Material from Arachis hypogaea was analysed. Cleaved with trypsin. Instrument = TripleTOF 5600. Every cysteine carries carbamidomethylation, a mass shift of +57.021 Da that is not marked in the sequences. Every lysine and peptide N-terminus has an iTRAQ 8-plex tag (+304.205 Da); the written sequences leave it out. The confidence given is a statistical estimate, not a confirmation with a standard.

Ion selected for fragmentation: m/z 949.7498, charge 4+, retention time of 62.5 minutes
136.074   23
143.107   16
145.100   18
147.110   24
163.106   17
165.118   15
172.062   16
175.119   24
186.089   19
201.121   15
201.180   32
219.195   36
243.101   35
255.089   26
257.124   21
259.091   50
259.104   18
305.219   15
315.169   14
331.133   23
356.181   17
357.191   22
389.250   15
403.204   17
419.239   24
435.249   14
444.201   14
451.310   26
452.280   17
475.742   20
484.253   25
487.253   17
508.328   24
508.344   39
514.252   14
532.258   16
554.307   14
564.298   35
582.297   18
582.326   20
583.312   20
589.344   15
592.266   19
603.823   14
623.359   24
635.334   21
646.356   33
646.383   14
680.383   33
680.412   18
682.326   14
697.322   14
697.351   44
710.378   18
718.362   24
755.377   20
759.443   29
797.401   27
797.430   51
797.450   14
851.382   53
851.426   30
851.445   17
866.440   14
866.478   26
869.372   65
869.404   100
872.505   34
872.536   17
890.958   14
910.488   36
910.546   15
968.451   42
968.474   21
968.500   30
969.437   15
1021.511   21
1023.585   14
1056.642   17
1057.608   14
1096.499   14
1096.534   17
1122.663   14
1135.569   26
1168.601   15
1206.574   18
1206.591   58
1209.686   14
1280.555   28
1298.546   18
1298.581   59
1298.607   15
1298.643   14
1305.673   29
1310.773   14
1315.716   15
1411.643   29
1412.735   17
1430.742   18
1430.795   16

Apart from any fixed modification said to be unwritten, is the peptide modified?
No modification to report.

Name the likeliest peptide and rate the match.
NYDGDVQSDLLAQGFGSLGLMTSVLLSSDGK
P(correct): 0.99

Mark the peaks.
{"451.310": "y(1)", "508.344": "y(2)", "623.359": "y(3)", "797.430": "y(5)", "1023.585": "y(7)", "1122.663": "y(8)", "1209.686": "y(9)", "1310.773": "y(10)", "582.326": "b(2)", "697.351": "b(3)", "869.404": "b(5)", "968.474": "b(6)", "1096.534": "b(7)", "1298.581": "b(9)", "1411.643": "b(10)", "797.450": "y(13)-H2O²⁺", "564.298": "b(2)-H2O", "851.382": "b(5)-H2O", "1280.555": "b(9)-H2O", "257.124": "int AQG", "403.204": "int GLMT", "136.074": "imm Y"}